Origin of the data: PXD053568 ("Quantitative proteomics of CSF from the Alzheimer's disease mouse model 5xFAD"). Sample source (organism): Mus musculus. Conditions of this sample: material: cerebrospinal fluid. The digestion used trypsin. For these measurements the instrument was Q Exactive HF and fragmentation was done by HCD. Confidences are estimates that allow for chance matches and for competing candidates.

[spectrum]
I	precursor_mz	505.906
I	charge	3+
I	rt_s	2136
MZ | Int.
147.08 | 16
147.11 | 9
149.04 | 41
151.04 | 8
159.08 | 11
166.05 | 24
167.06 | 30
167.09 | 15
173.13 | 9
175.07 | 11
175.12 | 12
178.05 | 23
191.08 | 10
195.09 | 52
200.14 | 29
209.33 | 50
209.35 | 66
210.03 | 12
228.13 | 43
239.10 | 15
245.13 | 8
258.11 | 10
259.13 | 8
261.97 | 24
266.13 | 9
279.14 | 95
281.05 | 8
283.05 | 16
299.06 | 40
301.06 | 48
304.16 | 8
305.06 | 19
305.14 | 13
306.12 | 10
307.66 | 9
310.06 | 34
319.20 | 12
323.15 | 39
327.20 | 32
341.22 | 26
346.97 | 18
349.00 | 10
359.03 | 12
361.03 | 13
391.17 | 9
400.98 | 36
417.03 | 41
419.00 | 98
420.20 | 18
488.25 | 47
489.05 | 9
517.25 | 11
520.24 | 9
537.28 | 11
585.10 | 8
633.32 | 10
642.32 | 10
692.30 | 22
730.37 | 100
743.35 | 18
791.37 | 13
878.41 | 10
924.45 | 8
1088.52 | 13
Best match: GHQPPPEMAGHSLAS
ID confidence: 0.90
Monoisotopic mass: 1514.6936 Da
Share of listed intensity explained: 14%
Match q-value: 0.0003
Protein: Calsyntenin-3 (Clstn3, Q99JH7)
Fragment annotation: y2-18 = 159.08 | a2 = 167.09 | b2 = 195.09 | b5^2 = 259.13 | b3-18 = 305.14 | b3-17 = 306.12 | b6^2 = 307.66 | b3 = 323.15 | b4 = 420.20 | b5 = 517.25 | y7 = 642.32 | b7 = 743.35